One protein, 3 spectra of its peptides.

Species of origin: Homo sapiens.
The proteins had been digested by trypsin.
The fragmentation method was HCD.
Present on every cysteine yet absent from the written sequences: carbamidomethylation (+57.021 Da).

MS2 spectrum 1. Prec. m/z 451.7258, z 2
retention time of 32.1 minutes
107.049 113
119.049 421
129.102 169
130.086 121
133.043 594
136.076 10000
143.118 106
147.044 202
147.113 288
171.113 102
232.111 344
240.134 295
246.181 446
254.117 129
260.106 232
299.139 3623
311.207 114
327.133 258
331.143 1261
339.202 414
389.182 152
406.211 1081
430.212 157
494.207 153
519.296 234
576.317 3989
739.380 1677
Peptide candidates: {"YYGICVK": "almost certain, 99%"}
Interpreted peaks:
ion	m/z
y1-18	129.102
y1-17	130.086
C(cam) immonium	133.043
Y immonium	136.076
int GI-28	143.118
y1	147.113
int GI	171.113
int CV-28	232.111
y2	246.181
int CV	260.106
a2	299.139
b2	327.133
int GIC	331.143
y3-17	389.182
y3	406.211
int GICV	430.212
int YGIC	494.207
y4	519.296
y5	576.317
y6	739.380

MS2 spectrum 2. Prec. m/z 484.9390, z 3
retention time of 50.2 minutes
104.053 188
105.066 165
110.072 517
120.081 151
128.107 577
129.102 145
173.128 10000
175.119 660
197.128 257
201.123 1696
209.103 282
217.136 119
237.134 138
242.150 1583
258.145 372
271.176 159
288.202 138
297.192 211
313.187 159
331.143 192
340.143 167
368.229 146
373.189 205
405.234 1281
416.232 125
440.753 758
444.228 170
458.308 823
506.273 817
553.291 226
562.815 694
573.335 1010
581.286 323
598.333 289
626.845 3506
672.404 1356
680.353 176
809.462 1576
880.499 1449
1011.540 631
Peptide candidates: {"SIGALMAHVDAVIR": "almost certain, 99%"}
Interpreted peaks:
ion	m/z
M immonium	104.053
H immonium	110.072
a2	173.128
y1	175.119
b2	201.123
int AH	209.103
int HV	237.134
int IGA	242.150
b3	258.145
y2-17	271.176
y2	288.202
int MAH	340.143
int GALM	373.189
y7^2+	405.234
y8^2+	440.753
y4	458.308
y9^2+	506.273
y10^2+	562.815
y5	573.335
y11^2+	598.333
y12^2+	626.845
y6	672.404
y7	809.462
y8	880.499
y9	1011.540

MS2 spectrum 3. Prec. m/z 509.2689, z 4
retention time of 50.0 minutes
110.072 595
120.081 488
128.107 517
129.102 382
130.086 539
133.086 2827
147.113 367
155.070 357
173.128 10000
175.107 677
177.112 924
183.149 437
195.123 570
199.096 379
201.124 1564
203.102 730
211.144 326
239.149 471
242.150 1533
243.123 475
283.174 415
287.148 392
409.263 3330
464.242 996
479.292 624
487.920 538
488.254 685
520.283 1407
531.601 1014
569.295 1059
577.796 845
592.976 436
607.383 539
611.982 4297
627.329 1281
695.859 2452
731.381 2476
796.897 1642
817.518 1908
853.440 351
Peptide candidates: {"SIGALMAHVDAVIRHCAGR": "almost certain, 99%"}
Interpreted peaks:
ion	m/z
H immonium	110.072
a2	173.128
b2	201.124
int IGA	242.150
y12^3+	464.242
y13^3+	487.920
y13^3+ 13C	488.254
y9^2+	520.283
y14^3+	531.601
y15^3+	569.295
y10^2+	577.796
y16^3+	592.976
y17^3+	611.982
y11^2+	627.329
y12^2+	695.859
y13^2+	731.381
y14^2+	796.897
y15^2+	853.440

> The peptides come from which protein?
Prolyl hydroxylase EGLN2 (EGLN2, Q96KS0).

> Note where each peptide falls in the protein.
YYGICVK (188-194), SIGALMAHVDAVIR (252-265), SIGALMAHVDAVIRHCAGR (252-270).

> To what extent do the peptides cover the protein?
26 of 407 residues, which is 6%.